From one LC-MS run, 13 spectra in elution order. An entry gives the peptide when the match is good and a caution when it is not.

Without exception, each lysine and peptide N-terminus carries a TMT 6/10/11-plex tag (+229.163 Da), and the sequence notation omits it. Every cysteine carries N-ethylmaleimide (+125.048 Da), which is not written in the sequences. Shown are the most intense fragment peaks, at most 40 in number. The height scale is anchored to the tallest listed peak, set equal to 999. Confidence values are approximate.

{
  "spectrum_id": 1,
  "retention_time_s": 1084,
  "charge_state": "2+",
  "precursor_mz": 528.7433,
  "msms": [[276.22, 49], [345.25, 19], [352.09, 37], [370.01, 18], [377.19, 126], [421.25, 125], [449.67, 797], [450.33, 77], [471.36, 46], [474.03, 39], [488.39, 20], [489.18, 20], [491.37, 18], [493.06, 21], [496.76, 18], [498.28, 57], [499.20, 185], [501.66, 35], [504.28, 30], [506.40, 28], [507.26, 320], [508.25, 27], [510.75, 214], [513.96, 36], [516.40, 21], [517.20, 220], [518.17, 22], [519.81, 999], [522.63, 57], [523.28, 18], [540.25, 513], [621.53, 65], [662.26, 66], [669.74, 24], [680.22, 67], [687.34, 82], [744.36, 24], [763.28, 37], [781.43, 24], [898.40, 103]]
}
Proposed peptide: unknown

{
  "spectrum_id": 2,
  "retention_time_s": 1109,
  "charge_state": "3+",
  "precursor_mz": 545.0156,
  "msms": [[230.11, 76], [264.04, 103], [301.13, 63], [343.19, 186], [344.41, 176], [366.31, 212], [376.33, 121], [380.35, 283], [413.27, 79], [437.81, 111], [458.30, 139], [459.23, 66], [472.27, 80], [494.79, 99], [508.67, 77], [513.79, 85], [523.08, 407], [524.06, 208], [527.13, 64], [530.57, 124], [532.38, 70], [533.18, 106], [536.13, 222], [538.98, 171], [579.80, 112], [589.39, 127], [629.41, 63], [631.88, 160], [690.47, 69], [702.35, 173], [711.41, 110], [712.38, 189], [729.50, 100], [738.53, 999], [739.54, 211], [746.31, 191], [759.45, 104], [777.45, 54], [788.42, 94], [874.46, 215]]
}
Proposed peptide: LFVIGGRDGLK - 0.25
Ions assigned: y1 = 376.33, y6 = 874.46, y6²⁺ = 437.81, y8²⁺ = 523.08, b1 = 343.19, b3 = 589.39, b4 = 702.35, b5 = 759.45, b5²⁺ = 380.35, b10²⁺ = 629.41, y8-H2O²⁺ = 513.79, precursor-H2O³⁺ = 538.98

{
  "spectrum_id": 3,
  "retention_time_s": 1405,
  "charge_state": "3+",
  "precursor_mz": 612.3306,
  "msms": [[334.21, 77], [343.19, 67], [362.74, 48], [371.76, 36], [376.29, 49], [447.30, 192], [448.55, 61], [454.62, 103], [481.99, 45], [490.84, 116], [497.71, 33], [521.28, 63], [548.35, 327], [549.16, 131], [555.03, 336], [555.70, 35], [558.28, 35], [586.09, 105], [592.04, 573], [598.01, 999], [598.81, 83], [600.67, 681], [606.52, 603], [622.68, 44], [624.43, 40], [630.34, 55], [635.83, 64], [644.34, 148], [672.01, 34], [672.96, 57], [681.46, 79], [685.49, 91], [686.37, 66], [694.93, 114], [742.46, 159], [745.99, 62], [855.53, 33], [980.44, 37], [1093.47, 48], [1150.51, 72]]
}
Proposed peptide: unidentified

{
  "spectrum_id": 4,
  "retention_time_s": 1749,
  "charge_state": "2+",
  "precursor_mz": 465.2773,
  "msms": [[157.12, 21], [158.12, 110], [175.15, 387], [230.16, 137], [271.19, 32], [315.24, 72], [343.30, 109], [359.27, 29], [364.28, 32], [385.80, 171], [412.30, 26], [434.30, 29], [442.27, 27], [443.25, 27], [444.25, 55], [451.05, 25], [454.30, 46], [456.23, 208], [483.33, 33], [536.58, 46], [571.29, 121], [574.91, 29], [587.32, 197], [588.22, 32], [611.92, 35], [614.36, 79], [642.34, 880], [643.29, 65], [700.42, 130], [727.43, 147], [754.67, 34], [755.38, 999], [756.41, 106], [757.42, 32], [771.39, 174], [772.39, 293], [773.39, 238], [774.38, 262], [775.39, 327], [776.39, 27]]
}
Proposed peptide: not identified

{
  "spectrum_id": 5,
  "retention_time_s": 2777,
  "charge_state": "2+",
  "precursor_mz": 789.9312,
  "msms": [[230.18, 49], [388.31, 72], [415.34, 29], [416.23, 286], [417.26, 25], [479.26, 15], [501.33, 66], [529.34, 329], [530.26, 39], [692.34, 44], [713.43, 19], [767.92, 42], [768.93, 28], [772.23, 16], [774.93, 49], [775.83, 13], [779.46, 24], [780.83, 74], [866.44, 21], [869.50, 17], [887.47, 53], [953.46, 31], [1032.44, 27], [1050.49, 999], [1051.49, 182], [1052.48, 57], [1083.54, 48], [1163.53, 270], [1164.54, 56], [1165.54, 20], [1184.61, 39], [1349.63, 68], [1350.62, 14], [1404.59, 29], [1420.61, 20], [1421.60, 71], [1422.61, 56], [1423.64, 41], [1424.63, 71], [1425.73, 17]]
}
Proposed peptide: VSIPSWMRMSR - 0.60
Ions assigned: y6 = 866.44, y7 = 953.46, y8 = 1050.49, y9 = 1163.53, b2 = 416.23, b3 = 529.34, b5 = 713.43, b10 = 1404.59, y8-H2O = 1032.44, a2 = 388.31, a3 = 501.33, precursor-H2O²⁺ = 780.83, b2 iso1 = 417.26, b3 iso1 = 530.26, y8 iso1 = 1051.49, y9 iso1 = 1164.54

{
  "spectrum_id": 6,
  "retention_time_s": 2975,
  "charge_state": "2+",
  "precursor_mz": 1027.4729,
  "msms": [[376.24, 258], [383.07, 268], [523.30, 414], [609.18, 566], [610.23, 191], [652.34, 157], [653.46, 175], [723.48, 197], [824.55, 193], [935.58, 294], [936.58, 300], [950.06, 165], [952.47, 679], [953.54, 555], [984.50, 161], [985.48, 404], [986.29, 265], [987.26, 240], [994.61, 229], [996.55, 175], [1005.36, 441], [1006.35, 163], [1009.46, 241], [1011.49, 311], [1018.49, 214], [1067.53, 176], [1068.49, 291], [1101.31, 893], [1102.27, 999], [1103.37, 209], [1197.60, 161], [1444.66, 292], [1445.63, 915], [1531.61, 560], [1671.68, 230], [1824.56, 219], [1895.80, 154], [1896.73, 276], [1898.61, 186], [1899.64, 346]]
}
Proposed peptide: no confident match

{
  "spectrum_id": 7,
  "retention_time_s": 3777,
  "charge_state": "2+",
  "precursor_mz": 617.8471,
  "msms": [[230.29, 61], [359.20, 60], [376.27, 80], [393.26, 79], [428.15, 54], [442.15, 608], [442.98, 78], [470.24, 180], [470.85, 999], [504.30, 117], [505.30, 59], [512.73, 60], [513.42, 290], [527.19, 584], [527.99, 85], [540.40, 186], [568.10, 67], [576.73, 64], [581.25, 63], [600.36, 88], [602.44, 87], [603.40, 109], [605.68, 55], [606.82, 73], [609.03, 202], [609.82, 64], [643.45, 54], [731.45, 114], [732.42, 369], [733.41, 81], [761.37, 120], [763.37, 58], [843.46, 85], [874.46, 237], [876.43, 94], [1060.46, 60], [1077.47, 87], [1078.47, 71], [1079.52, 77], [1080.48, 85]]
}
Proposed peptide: ELASMLWR - 0.85
Mods: only the fixed ones; Monoisotopic mass: 1233.6743 Da
Ions assigned: y6 = 763.37, y7 = 876.43, b1 = 359.20, b5 = 761.37, b6 = 874.46, b7 = 1060.46, a4 = 602.44, precursor-H2O²⁺ = 609.03

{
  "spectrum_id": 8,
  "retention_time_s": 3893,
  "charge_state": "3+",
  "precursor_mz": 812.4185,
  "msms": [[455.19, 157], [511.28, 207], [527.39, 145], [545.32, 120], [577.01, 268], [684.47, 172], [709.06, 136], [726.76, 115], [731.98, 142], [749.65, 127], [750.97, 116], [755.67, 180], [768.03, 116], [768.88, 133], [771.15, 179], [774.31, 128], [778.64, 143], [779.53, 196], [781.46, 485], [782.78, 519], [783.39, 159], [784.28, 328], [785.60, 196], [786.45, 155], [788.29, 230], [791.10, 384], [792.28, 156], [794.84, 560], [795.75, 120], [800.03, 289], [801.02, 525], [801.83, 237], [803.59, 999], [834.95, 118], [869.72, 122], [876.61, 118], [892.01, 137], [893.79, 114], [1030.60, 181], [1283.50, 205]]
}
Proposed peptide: no reliable match

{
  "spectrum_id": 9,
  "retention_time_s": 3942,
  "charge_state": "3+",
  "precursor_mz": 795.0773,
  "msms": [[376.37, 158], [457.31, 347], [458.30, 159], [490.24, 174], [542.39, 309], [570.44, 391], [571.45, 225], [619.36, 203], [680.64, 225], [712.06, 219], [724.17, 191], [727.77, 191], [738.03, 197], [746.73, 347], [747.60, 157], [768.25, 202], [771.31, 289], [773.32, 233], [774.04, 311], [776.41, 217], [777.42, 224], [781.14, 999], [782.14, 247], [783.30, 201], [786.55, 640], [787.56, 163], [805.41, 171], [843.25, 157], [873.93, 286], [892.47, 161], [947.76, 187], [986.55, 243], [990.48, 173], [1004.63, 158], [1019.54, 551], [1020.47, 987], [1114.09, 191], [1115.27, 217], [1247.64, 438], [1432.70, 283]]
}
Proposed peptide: no confident match

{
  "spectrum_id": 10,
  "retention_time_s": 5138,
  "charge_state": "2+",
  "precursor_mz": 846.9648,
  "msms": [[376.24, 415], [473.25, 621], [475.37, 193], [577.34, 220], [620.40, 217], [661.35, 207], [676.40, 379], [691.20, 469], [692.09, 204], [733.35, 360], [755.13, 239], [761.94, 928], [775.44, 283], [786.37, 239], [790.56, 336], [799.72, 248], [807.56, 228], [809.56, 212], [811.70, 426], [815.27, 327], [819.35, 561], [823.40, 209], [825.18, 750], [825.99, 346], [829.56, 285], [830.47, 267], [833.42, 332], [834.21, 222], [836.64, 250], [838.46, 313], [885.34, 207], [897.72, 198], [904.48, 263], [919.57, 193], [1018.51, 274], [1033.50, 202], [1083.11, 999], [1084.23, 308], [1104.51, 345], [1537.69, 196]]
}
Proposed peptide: unassigned

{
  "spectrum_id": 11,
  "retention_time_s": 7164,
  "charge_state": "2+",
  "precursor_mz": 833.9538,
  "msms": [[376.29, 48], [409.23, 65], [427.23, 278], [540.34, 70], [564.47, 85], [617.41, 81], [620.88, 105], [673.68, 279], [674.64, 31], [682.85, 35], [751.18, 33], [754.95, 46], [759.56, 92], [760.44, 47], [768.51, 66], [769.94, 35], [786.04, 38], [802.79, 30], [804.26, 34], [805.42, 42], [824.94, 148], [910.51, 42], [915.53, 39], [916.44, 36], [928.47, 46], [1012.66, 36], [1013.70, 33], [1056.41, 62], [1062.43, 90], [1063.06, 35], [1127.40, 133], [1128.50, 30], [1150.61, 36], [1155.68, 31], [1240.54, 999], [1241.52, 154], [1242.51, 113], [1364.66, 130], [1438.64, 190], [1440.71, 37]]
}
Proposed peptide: CLEEVQALPTPL - 0.90
Mods: only the fixed ones; Monoisotopic mass: 1665.8850 Da
Ions assigned: y4 = 427.23, y5 = 540.34, b5 = 928.47, b6 = 1056.41, b7 = 1127.40, b8 = 1240.54, b10 = 1438.64, y4-H2O = 409.23, b5-H2O = 910.51, precursor-H2O²⁺ = 824.94, b7 iso1 = 1128.50, b8 iso1 = 1241.52

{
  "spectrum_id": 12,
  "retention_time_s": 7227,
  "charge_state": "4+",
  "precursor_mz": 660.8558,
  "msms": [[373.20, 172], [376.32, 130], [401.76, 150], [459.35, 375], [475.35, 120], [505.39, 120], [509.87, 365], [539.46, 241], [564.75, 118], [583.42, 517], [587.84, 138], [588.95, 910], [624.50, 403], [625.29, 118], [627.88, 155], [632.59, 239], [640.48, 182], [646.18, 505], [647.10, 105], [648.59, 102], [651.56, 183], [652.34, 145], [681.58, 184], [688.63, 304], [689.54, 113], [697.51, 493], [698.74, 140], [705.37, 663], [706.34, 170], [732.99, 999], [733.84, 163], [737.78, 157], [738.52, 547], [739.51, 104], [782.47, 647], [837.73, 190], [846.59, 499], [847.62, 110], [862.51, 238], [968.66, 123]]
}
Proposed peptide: TASPSTSSIDSTTDSRERGVK - 0.70
Ions assigned: y1 = 376.32, y2 = 475.35, y4 = 688.63, y11²⁺ = 732.99, b10²⁺ = 588.95, b11²⁺ = 632.59

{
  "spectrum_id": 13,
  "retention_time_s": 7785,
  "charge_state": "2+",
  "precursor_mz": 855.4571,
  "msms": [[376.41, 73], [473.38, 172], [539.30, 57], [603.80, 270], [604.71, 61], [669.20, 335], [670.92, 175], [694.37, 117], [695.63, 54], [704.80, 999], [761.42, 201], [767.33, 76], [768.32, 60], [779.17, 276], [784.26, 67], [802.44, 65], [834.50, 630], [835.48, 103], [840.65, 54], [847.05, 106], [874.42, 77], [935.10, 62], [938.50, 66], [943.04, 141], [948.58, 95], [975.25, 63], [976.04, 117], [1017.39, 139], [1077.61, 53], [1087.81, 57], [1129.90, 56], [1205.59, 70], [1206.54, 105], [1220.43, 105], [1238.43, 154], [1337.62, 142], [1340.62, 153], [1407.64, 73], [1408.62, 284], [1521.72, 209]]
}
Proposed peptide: unidentified

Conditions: The sample was obtained from Mus musculus. The enzyme used for digestion was trypsin. For these measurements the instrument was LTQ Orbitrap Velos and fragmentation was done by CID. Fragment tolerance: 0.5 m/z.